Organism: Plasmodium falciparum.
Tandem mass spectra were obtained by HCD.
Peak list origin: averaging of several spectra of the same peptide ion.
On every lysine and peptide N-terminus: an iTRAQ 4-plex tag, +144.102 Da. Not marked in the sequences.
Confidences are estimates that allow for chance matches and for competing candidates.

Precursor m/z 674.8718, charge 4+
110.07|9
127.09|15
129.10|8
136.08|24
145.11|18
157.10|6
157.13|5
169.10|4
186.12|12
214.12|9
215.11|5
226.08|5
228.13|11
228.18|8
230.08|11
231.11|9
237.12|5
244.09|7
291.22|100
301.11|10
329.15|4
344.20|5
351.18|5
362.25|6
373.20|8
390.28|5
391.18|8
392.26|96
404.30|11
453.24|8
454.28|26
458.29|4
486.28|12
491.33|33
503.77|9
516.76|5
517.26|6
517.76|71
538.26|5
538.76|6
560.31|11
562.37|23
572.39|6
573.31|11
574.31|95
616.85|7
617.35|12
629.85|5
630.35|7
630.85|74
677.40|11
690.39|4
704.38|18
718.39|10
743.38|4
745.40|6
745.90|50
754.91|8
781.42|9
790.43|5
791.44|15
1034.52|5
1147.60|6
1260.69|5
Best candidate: MDKQNELLFTAINVNDAVTK (prob. 99%)
PTMs: only the fixed ones
Elemental formula: C110[13C]9H198N29[15N]3O36S
Matched intensity: 71%
Backbone bonds with an ion: 14 of 19
From protein: Adenosylhomocysteinase (PFE1050w, P50250)
Residues the ladder does not order: M1-D2, K3-Q4, I12-N15
Ion assignments: 145.11: whole tag | 186.12: int NV-28 | 214.12: int NV | 226.08: int NE-18 | 228.13: int IN | 230.08: int ND | 244.09: int NE | 291.22: y1 | 301.11: int NDA | 329.15: int VND | 391.18: b2 | 392.26: y2 | 453.24: b5^2+ | 491.33: y3 | 517.76: b6^2+ | 562.37: y4 | 574.31: b7^2+ | 630.85: b8^2+ | 677.40: y5 | 704.38: b9^2+ | 745.90: b10-18^2+ | 754.91: b10^2+ | 781.42: b11-18^2+ | 790.43: b11^2+ | 791.44: b4 | 1034.52: b6 | 1147.60: b7 | 1260.69: b8